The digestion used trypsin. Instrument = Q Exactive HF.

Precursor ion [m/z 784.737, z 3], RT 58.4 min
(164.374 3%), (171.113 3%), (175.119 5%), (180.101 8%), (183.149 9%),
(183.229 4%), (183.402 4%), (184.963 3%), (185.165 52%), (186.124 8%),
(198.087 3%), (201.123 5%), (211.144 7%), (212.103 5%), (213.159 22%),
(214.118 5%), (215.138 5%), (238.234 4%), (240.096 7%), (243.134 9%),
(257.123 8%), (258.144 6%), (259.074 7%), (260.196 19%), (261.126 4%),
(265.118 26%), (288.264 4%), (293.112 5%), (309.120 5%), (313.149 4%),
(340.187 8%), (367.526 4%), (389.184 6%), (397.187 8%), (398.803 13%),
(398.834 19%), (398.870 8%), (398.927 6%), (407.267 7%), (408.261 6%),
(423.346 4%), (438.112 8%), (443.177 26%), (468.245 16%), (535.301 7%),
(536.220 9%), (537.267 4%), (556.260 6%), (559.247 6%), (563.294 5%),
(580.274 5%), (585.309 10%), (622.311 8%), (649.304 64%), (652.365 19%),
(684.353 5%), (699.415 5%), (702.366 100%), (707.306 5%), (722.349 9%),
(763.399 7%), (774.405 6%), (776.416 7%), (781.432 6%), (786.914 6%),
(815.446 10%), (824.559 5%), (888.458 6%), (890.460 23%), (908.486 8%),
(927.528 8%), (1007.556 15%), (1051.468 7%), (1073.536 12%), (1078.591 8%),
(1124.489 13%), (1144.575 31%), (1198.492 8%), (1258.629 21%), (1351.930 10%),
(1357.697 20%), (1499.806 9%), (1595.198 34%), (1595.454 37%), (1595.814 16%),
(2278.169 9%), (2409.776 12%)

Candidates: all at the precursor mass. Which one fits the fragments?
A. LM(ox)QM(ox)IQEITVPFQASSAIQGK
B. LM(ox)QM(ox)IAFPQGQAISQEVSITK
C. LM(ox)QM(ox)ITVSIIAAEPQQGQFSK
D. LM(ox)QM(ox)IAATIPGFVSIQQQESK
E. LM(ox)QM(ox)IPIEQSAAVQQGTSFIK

The answer is E.

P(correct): 0.99
Interpreted peaks:
ion	m/z
y2	260.196
y3	407.267
y6	652.365
y8	908.486
y9	1007.556
y10	1078.591
b2	261.126
b3	389.184
b4	536.220
b5	649.304
y7-NH3	763.399
y8-H2O	890.460
b5-CH4SO	585.309